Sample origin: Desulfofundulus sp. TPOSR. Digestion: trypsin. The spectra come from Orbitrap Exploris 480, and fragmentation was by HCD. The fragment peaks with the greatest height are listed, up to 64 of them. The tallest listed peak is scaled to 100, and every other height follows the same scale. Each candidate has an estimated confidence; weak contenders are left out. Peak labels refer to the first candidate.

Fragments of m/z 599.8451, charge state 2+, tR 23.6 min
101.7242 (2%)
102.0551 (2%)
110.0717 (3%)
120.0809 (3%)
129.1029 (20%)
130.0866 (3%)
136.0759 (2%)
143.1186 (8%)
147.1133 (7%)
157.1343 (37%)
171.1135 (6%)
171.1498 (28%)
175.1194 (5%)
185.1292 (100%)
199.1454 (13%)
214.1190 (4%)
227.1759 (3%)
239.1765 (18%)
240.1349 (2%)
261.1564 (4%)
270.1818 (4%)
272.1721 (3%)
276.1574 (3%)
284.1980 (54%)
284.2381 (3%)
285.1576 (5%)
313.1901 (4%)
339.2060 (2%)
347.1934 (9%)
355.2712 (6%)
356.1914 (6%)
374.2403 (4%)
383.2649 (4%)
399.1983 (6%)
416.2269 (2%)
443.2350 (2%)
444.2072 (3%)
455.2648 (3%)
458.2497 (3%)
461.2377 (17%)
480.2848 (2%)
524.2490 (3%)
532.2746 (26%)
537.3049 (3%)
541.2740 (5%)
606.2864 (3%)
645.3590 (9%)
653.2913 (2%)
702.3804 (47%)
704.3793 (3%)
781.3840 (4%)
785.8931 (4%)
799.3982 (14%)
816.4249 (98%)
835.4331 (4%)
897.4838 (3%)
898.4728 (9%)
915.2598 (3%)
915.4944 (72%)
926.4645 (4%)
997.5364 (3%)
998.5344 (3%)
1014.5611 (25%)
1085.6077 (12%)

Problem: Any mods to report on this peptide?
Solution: No reportable modification.

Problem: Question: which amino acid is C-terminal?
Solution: K = lysine.

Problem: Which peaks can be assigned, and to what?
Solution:
y1 +K: 147.1133
y2 +E: 276.1574
y3 +A: 347.1934
y4 +N: 461.2377
y5 +A: 532.2746
y6 +L: 645.3590
y7 +G: 702.3804
y8 +N: 816.4249
y9 +V: 915.4944
y9^2: 458.2497
y10 +V: 1014.5611
y11 +A: 1085.6077
b2 +LA: 185.1292
b3 +V: 284.1980
b4 +V: 383.2649
y1-H2O: 129.1029
y1-NH3: 130.0866
y4-NH3: 444.2072
y8-NH3: 799.3982
y9-H2O: 897.4838
y9-NH3: 898.4728
y10-NH3: 997.5364
b5-NH3: 480.2848
b6-NH3: 537.3049
a2: 157.1343
a4: 355.2712
int. AV-CO: 143.1186
int. AV: 171.1135
int. VV-CO: 171.1498
int. VV: 199.1454
int. VN: 214.1190
int. AVV: 270.1818
int. NGL: 285.1576
int. VVN: 313.1901
int. NGLA: 356.1914
immonium E: 102.0551
y10-NH3+i: 998.5344

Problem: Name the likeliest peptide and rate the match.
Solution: LAVVNGLANAEK
Match probability: 99%

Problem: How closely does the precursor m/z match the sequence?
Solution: That is an error of +3.3 ppm, since the calculated m/z is 599.8431.